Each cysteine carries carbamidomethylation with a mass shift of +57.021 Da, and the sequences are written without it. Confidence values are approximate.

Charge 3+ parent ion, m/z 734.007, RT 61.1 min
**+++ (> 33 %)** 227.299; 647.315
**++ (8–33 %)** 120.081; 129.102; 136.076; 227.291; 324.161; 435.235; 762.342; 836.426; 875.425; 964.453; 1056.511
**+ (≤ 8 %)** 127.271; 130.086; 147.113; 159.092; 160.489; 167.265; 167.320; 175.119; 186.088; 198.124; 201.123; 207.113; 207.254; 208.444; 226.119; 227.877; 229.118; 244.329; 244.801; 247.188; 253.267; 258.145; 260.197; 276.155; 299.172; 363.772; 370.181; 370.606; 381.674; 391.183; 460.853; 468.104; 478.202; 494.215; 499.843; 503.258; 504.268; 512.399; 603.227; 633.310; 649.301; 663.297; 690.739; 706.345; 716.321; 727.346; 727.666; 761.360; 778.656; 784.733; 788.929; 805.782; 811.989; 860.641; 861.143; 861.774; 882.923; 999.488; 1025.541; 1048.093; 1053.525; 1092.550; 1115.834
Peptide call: GSQYWRFEDGVLDPDYPR, probability 90%
Mods: none
Chemical formula: C100H138N26O31
Protein: Vitronectin (VTN, P04004)
Organism: Homo sapiens
Neutral mass: 2198.999 Da
Order not shown by the fragments: G1-Q3, W5-V11, P14-D15, Y16-P17
Fragment matches: 647.315 [y5]; 324.161 [y5^2+]; 875.425 [y7]; 136.076 [immonium Y]; 762.342 [y6]; 120.081 [immonium F]; 435.235 [y3]; 964.453 [y15^2+]; 882.923 [y14^2+]; 663.297 [b11^2+]; 381.674 [y6^2+]; 175.119 [y1]; 159.092 [immonium W]

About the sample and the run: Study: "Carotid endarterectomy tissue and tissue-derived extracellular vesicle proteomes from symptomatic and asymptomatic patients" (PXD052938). Material from Homo sapiens was analysed. Proteolytic enzyme: trypsin. For these measurements the instrument was Orbitrap Exploris 480 and fragmentation was done by HCD.